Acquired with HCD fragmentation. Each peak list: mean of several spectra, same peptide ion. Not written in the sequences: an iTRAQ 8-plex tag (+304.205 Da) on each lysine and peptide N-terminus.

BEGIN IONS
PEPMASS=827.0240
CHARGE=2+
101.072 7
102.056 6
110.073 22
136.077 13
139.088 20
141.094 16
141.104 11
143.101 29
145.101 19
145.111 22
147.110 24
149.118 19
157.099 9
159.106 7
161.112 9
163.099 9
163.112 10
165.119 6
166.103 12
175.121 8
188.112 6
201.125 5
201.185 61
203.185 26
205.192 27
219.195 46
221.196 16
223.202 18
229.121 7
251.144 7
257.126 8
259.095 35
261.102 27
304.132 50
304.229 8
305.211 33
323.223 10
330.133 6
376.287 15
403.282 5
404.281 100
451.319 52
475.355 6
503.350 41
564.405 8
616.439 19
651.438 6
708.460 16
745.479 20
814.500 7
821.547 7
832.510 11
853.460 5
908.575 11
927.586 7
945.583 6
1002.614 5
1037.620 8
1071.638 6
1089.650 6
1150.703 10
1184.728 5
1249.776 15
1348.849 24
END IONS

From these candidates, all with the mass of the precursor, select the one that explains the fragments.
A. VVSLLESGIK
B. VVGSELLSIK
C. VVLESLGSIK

C.

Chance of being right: 0.99
Fragment annotation:
E immonium 102.056
cleaved tag 305.211
a1 376.287
b1 404.281
y1 451.319
a2 475.355
b2 503.350
y2 564.405
b3 616.439
y3 651.438
y4 708.460
b4 745.479
b5-H2O 814.500
y5 821.547
b5 832.510
y6 908.575
b6-H2O 927.586
b6 945.583
b7 1002.614
y7 1037.620
b8-H2O 1071.638
b8 1089.650
y8 1150.703
b9-H2O 1184.728
y9 1249.776